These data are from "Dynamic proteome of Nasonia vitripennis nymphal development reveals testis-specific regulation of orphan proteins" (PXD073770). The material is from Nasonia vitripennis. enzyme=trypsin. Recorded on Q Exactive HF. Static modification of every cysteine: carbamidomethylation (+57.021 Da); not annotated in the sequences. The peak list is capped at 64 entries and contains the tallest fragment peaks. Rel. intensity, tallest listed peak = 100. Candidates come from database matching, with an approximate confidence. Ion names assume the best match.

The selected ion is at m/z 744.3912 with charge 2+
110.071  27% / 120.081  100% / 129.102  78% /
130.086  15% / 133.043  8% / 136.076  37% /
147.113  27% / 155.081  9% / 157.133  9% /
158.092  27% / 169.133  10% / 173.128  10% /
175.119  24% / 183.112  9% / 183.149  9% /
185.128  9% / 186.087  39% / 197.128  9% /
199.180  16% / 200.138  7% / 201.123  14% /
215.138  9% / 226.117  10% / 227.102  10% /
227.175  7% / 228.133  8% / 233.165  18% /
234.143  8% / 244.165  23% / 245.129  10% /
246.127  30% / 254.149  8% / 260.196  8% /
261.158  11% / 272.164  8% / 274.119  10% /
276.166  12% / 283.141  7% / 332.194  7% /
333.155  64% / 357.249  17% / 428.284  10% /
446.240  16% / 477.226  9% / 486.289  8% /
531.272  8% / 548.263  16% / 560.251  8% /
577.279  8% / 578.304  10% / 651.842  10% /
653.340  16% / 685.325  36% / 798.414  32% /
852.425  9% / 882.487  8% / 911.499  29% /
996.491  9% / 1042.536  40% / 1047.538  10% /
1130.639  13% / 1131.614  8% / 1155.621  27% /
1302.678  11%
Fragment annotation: y1 147.11; y2 234.14; y4 477.23; y5 548.26; y6 685.33; y7 798.41; y8 911.50; y9 1042.54; y10 1155.62; y10++ 578.30; y11 1302.68; y11++ 651.84; b2 186.09; b3 333.16; b4 446.24; b5 577.28; y1-H2O 129.10; y1-NH3 130.09; b5-NH3 560.25; a2 158.09; LL-CO internal 199.18; LL internal 227.18; FL-CO internal 233.17; LM internal 245.13; FL internal 261.16; AFL internal 332.19; imm. H 110.07; imm. F 120.08
Shortlist:
1. NAFLMLLHADQSK, almost certain
Mass error: +5.1 ppm
Cleavages seen: 10 of 12
Protein match: Coatomer subunit beta (100114081, A0A7M7GBU4)
Position in protein: 193-205
Measured neutral mass: 1486.768 Da